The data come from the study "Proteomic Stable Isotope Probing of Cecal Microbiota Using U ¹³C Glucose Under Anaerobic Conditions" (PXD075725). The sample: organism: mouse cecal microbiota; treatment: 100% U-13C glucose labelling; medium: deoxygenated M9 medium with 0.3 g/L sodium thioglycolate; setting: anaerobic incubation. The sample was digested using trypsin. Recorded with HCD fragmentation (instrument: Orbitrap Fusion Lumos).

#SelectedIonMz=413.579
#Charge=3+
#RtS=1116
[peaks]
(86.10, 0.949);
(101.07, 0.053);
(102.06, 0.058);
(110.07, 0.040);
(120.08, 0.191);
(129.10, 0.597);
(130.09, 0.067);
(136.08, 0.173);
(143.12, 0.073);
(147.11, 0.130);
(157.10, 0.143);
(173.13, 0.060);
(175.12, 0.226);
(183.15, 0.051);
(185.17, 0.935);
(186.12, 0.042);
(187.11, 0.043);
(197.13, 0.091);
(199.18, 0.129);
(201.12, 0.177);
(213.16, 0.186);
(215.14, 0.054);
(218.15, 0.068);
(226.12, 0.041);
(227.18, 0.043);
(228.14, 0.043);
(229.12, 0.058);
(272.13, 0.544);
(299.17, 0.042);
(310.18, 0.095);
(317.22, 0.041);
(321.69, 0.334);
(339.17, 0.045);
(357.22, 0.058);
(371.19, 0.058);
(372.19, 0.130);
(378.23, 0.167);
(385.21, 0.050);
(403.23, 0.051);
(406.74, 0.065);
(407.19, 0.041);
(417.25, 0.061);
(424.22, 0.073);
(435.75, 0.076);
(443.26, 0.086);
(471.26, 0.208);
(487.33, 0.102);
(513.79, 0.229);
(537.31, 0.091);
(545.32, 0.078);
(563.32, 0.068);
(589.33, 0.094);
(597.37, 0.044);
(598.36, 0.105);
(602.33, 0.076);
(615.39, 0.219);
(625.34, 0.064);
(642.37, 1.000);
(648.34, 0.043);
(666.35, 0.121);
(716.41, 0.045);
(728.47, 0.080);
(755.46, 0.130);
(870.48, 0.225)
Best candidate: IVGVDLPQNKR
Estimated confidence: 0.99
Close rivals: nothing close
Backbone bonds with an ion: 7 of 10
Neutral mass: 1237.715 Da
Annotated peaks: y1 at 175.12 | y4 at 545.32 | y5 at 642.37 | y5^2 at 321.69 | y6 at 755.46 | y6^2 at 378.23 | y7 at 870.48 | y7^2 at 435.75 | y9^2 at 513.79 | y10^2 at 563.32 | b2 at 213.16 | y5-NH3 at 625.34 | a2 at 185.17 | int. VG-CO at 129.10 | int. VG at 157.10 | int. DL-CO at 201.12 | int. PQ at 226.12 | int. DL at 229.12 | int. GVD at 272.13 | int. VGVD at 371.19 | int. GVDL at 385.21 | imm L/I at 86.10 | imm Q at 101.07
Another precursor seems to contribute: KGDAVVELNYK, 3+, precursor 412.56. Ions: y1 at 147.11 | b2 at 186.12 | y2 at 310.18 | b4 at 372.19 | y3 at 424.22 | b5 at 471.26 | y4 at 537.31 | y5 at 666.35